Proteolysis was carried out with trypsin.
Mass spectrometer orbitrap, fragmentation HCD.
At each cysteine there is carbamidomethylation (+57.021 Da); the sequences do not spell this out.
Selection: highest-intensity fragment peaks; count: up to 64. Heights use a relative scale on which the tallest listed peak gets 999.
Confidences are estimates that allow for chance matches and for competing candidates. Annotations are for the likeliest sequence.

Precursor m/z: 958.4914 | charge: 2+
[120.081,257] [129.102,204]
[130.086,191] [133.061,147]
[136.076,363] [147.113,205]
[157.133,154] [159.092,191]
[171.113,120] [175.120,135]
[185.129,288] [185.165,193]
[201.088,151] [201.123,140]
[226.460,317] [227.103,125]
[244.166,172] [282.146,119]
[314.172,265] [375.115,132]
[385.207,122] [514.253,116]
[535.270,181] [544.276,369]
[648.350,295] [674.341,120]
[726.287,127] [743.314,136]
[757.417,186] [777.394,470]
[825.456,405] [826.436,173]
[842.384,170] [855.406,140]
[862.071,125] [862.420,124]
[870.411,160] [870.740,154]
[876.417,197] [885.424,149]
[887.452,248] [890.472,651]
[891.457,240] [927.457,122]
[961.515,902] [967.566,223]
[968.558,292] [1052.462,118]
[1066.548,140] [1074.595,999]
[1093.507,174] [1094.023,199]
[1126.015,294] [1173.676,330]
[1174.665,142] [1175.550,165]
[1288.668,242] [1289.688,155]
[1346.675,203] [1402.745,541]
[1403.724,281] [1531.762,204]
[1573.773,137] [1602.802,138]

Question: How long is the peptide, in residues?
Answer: It contains 17 residues.

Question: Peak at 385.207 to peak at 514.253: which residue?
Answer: Here the gap is 129.046, a match for glutamate (E) with its residue mass of 129.043.

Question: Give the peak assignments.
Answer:
175.12 y_1
535.27 y_4
648.35 y_5
777.39 y_6
890.47 y_7
961.52 y_8
1074.60 y_9
1173.68 y_10
1288.67 y_11
1402.75 y_12
1531.76 y_13
1602.80 y_14
185.13 b_2
314.17 b_3
385.21 b_4
514.25 b_5
743.31 b_7
842.38 b_8
726.29 b_7-NH3
157.13 a_2
201.09 int. AE

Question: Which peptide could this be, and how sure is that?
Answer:
  LAEAENDVLALELTQMR (confident)

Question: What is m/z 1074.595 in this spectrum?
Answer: The peak at m/z 1074.595 is the ion y_9, which here means the last 9 residues (LALELTQMR), charge 1+.

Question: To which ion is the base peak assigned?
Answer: The identity of the m/z 1074.595 peak is y_9: the last 9 residues (LALELTQMR), charge 1+.

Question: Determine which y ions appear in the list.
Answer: y1, y4, y5, y6, y7, y8, y9, y10, y11, y12, y13 and y14.

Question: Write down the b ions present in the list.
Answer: b2, b3, b4, b5, b7 and b8.